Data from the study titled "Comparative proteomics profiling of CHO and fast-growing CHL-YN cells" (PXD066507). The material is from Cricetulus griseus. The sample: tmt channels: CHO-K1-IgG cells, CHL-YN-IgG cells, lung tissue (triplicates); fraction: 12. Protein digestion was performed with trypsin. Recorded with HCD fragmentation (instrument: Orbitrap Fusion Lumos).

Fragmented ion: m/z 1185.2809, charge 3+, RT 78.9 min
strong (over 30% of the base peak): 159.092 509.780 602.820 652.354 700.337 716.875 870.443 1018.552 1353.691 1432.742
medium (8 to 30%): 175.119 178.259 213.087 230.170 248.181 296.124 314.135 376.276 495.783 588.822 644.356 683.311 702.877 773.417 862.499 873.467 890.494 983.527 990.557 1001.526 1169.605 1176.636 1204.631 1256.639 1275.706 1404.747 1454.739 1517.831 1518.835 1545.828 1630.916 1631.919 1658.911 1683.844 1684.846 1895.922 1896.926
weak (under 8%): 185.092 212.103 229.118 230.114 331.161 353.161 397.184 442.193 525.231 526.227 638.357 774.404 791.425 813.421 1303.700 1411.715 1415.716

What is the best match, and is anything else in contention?
1. [TMT6plex]-REEFVQWVELLPDTQTPSWLGLPNNAER 99%

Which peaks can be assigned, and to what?
  716.875 b9(2+)
  1353.691 y12
  509.780 b6(2+)
  700.337 y6
  602.820 b7(2+)
  1018.552 b6
  870.443 y8
  159.092 imm(W)
  652.354 b8(2+)
  1432.742 b9
  1631.919 a11 M+1
  1896.926 y17 M+1
  1630.916 a11
  230.170 cleaved tag
  983.527 y9
  773.417 b10(2+)
  683.311 y6-NH3
  175.119 y1
  1204.631 b7
  1895.922 y17
  213.087 PD internal
  1001.526 b6-NH3
  1176.636 a7
  1404.747 a9
  1684.846 y15 M+1
  890.494 b5
  1545.828 b10
  1518.835 a10 M+1
  1683.844 y15
  314.135 PDT internal
  1517.831 a10
  1169.605 y10
  1256.639 y11
  990.557 a6
  862.499 a5
  1454.739 y13
  644.356 b3
  1275.706 a8
  1658.911 b11
  296.124 PDT-H2O internal
  873.467 b5-NH3
  442.193 PDTQ internal
  1303.700 b8
  185.092 PS internal
  229.118 VE internal
  212.103 PN internal
  331.161 TQT internal
  774.404 b4-NH3
  813.421 y7
  791.425 b4
  1415.716 b9-NH3
  397.184 PNNA internal
  230.114 TQ internal
  526.227 PNNAE internal

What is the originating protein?
Cytoplasmic dynein 1 heavy chain 1 (Dync1h1, A0A8C2QIZ6), residues 4306 to 4333; it is shared, with other genes numbering 2.